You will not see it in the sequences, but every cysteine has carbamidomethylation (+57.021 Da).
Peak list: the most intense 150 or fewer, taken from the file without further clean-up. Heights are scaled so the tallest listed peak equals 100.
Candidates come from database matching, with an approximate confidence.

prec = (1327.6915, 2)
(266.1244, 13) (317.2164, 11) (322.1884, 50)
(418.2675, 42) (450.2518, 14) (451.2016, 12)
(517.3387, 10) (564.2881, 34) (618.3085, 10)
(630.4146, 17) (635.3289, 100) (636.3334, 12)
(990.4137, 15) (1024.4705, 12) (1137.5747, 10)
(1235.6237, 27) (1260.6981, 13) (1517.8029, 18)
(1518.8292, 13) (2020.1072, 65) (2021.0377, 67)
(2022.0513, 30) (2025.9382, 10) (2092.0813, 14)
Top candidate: AIHQNAPEYIEQSTEAEILVTGIK, probability 99%
Theoretical neutral mass: 2653.3599 Da | Bond coverage: 12 of 23 | Protein match: ATP synthase subunit beta (atpD, Q57B88) | Position in protein: 158-181 | Protein's organism: Brucella abortus | Order not fixed by the main ion series: A1-I2, P7-Y9, E11-Q12, S13-I18, G22-K24
Marked peaks:
317.2164: y3 +GIK
418.2675: y4 +T
517.3387: y5 +V
630.4146: y6 +L
1260.6981: y12
1517.8029: y14 +EQ
1235.6237: y22++
322.1884: b3 +AIH
450.2518: b4 +Q
564.2881: b5 +N
635.3289: b6 +A
1024.4705: b9 +PEY
1137.5747: b10 +I
618.3085: b6-NH3
266.1244: int(HQ)
451.2016: int(HQNA)
636.3334: b6 iso1

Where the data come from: The sample material stems from Brucella abortus. Sample details: strain: 104-M; material: cells. The proteins had been digested by trypsin. Analysis was carried out on Q Exactive.